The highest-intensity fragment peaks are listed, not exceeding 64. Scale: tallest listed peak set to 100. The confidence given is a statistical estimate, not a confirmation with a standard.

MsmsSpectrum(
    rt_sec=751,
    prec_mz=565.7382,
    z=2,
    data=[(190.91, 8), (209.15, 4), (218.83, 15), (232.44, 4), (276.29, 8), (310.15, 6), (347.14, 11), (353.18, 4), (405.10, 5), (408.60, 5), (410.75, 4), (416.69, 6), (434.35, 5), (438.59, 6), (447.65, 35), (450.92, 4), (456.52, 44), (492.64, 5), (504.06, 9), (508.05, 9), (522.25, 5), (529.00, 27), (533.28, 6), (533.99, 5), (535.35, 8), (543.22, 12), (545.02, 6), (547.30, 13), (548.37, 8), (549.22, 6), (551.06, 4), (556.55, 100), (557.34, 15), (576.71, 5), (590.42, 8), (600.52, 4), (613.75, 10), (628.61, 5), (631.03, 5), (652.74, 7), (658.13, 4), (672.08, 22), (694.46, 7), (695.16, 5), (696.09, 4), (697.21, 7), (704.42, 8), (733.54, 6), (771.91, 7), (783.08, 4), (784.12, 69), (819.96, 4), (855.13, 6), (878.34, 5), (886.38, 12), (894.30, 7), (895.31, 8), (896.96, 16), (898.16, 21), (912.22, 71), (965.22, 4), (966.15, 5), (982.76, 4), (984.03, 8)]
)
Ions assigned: 190.91 a2 | 218.83 b2 | 347.14 b3 | 405.10 y3 | 447.65 y7-H2O^2+ | 456.52 y7^2+ | 545.02 b5-H2O | 551.06 y4-NH3 | 556.55 p-H2O^2+ | 697.21 y5 | 784.12 y6 | 855.13 b7 | 894.30 y7-H2O | 895.31 y7-NH3 | 912.22 y7 | 966.15 b8-H2O | 984.03 b8
Candidate peptides:
  SMQSEYEEK [near certain]
Elemental formula: C46H71N11O20S; Calculated mass: 1129.4598 Da; Precursor mass error: +1.8 ppm; Bonds covered: 6 of 8; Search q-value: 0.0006; From protein: RpiR family transcriptional regulator (C8U37_12049, A0A2T5IDC1); Location: 92-100; Protein's organism: Trichococcus patagoniensis; Residues whose order the peaks leave open: S1-M2, E5-Y6

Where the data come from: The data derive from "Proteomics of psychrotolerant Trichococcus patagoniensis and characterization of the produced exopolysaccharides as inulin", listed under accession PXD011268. The sample material stems from Trichococcus patagoniensis. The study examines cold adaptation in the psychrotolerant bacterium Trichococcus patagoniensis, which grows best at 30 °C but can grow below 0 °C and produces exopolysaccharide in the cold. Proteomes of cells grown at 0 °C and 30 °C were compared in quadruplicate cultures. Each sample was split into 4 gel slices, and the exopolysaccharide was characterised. Sample details: strain: DSM 18806T; material: cells; treatment: growth at 30 °C; extract: French press lysate, in-gel tryptic digest; fraction: gel slice c. Proteolysis: trypsin. Recorded with CID fragmentation (instrument: LTQ Orbitrap). Fragments were measured at unit resolution, so match them within 0.5 m/z.